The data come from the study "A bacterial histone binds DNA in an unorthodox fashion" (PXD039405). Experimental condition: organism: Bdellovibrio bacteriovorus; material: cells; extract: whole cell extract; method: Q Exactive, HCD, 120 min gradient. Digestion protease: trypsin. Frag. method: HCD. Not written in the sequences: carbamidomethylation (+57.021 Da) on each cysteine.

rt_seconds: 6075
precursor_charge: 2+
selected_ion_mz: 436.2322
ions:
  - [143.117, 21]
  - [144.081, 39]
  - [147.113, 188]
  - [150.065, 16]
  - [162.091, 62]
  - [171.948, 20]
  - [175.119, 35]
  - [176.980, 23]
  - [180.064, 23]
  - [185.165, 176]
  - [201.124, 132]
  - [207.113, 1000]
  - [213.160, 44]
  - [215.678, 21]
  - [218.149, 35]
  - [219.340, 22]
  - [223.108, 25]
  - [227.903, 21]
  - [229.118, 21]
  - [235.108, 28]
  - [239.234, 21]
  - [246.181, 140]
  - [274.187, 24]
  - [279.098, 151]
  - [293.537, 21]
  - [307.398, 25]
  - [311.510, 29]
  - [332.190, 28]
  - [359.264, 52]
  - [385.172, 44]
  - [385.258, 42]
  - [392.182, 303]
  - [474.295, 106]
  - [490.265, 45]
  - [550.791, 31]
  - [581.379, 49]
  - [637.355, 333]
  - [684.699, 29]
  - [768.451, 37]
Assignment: SFYDLVK (confidence 99%)
Modifications: none
Calculated monoisotopic mass: 870.4487 Da
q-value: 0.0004
Measured neutral mass: 870.450 Da
Labelled peaks:
y1 147.113
int LV-CO 185.165
int DL-CO 201.124
a2 207.113
int LV 213.160
int DL 229.118
b2 235.108
y2 246.181
int YD 279.098
y3 359.264
int YDL 392.182
y4 474.295
y5 637.355